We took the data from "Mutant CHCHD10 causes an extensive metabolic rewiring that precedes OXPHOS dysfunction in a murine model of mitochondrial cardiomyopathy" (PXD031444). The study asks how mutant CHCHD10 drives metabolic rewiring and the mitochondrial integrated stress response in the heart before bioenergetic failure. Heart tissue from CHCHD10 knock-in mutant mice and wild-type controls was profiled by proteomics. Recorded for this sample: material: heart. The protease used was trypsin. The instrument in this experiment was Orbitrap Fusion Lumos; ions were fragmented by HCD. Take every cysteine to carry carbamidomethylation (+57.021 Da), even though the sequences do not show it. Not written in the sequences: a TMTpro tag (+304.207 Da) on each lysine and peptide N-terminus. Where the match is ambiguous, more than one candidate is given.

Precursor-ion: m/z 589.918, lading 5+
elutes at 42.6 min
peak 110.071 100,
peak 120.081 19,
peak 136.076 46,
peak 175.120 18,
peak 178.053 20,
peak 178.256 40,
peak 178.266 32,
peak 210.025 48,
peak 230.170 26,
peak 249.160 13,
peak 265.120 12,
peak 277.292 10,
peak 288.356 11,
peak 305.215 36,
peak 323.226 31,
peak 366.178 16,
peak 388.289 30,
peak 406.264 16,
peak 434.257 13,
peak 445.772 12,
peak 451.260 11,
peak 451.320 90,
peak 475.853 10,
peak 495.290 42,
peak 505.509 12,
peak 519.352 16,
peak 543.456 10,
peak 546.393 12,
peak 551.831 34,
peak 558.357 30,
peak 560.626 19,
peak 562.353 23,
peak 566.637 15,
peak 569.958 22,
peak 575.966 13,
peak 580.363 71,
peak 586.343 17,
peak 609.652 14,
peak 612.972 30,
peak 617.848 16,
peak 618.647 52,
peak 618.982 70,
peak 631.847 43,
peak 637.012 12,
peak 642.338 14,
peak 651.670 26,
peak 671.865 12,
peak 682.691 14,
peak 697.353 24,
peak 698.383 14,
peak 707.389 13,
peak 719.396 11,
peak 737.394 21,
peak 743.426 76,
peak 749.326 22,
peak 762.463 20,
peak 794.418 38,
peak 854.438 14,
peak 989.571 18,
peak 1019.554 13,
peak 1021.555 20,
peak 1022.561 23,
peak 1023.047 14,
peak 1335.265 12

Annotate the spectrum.
H immonium	110.071
Y immonium	136.076
tag ion	305.215
HEV internal	366.178
b(5)-NH3²⁺	451.260
y(1)	451.320
b(6)²⁺	495.290
b(7)²⁺	551.831
y(2)-H2O	562.353
y(2)	580.363
b(13)³⁺	618.647
b(13)³⁺ M+1	618.982
b(8)²⁺	631.847
b(14)³⁺	651.670
b(9)-NH3²⁺	671.865
b(15)³⁺	697.353
b(10)²⁺	737.394
y(3)	743.426
b(11)²⁺	794.418
b(12)-NH3²⁺	854.438
b(6)	989.571

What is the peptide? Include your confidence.
1. DRTQIAICPNNHEVHIYEK [99%]

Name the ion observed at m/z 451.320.
The peak at m/z 451.320 belongs to y(1), i.e. the last residue (K), charge 1+.